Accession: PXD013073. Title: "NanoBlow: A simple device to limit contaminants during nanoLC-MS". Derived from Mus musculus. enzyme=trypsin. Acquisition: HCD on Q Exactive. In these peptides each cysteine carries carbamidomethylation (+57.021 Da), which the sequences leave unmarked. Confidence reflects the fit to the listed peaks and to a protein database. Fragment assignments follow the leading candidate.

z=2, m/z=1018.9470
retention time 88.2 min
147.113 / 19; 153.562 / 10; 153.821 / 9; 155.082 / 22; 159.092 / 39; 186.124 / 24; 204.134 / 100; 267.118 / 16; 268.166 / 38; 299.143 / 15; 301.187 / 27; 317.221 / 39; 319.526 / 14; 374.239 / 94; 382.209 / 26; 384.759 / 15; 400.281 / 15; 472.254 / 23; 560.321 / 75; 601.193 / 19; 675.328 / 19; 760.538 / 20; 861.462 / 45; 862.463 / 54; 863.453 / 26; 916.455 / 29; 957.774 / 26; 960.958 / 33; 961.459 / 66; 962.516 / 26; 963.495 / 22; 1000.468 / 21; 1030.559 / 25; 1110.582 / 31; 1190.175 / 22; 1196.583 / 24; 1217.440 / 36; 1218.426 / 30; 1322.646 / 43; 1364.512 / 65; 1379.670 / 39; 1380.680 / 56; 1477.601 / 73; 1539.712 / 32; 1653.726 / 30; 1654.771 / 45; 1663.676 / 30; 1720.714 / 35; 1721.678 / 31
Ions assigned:
204.134,y2
374.239,y4
560.321,y5
1477.601,b12
1364.512,b11
159.092,imm. W
317.221,y3
1217.440,b10
1720.714,b14
1663.676,b13
186.124,y2-18
1196.583,y10
147.113,y1
Suggested sequence: (-17.03)-QPTFCSHCTDFIWGIGK (high)
Modifications: cyclisation to pyroglutamate on the N-terminus; Elemental formula: C92H129N23O26S2; Cleavages seen: 8 of 16; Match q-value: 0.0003; Neutral mass: 2035.879 Da